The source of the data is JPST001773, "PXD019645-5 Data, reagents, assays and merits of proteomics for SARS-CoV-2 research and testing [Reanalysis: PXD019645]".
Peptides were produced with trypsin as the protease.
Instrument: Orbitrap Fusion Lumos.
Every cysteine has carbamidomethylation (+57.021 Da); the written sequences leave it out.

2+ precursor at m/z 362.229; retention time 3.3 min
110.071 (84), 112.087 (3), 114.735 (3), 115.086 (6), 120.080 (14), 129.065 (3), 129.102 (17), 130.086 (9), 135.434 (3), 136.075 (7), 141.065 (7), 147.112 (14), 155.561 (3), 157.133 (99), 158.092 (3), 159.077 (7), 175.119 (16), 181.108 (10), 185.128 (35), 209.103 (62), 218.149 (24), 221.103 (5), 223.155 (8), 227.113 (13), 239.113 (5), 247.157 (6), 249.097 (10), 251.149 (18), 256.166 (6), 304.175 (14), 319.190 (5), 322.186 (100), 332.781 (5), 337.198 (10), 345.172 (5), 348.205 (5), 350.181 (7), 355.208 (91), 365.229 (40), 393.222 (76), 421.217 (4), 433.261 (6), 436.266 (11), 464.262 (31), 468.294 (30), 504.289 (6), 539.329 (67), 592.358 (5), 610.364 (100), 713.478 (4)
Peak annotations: 147.112 is y1 +K, 218.149 is y2 +A, 355.208 is y3 +H, 468.294 is y4 +L, 539.329 is y5 +A, 610.364 is y6 +A, 185.128 is b2 +LA, 256.166 is b3 +A, 129.102 is y1-H2O, 130.086 is y1-NH3, 337.198 is y3-H2O, 157.133 is a2, 181.108 is internal HA-CO, 209.103 is internal HA, 223.155 is internal LH-CO, 251.149 is internal LH, 322.186 is internal ALH, 393.222 is internal AALH, 110.071 is immonium H
Candidate: LAALHAK, probability 99%
Mods: none | Elemental formula: C33H58N10O8 | Bond coverage: 6 of 6 | Order not shown by the fragments: none